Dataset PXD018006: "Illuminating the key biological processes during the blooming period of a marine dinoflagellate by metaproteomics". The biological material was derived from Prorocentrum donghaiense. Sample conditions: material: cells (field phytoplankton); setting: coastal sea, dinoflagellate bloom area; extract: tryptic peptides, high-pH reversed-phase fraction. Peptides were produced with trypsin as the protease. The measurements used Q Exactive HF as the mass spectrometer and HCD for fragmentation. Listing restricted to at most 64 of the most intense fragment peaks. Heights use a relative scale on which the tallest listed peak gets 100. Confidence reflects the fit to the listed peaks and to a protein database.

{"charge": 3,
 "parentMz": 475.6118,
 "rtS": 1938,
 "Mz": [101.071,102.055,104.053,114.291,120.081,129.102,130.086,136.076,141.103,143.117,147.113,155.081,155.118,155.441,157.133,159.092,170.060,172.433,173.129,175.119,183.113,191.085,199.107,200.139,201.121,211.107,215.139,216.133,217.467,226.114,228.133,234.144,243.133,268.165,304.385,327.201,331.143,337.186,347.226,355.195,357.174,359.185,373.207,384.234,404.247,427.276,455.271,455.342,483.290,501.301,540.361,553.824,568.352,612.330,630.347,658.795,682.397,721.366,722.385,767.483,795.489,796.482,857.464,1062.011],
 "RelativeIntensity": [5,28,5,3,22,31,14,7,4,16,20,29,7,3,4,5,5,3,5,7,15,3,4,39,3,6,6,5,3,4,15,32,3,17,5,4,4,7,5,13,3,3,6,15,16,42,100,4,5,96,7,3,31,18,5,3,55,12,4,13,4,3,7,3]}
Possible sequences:
1) RINALNLEPGLSK, probability 99%
PTMs: none | Molecular formula: C62H109N19O19 | Calculated monoisotopic mass: 1423.8147 Da | Matched intensity: 80% | Bonds covered: 10 of 12 | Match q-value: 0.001 | From protein: Uncharacterized protein (PCOR1329_LOCUS23611, A0ABN9RUF8) | Protein positions: 47-59 | Stretches of unproven order: R1-N3
What each peak is: E immonium 102.055; y_1-H2O 129.102; y_1-NH3 130.086; y_1 147.113; internal-PG 155.081; internal-LS-CO 173.129; internal-LS-H2O 183.113; internal-IN-CO 200.139; internal-LS 201.121; internal-LE-CO 215.139; y_2-H2O 216.133; internal-IN 228.133; y_2 234.144; internal-LE 243.133; internal-PGL 268.165; y_3 347.226; internal-PGLS 355.195; internal-NLE 357.174; b_3 384.234; y_4 404.247; a_4 427.276; b_4 455.271; y_5-H2O 483.290; y_5 501.301; a_5 540.361; b_5 568.352; y_6-H2O 612.330; y_6 630.347; b_6 682.397; a_7 767.483; b_7 795.489; y_8 857.464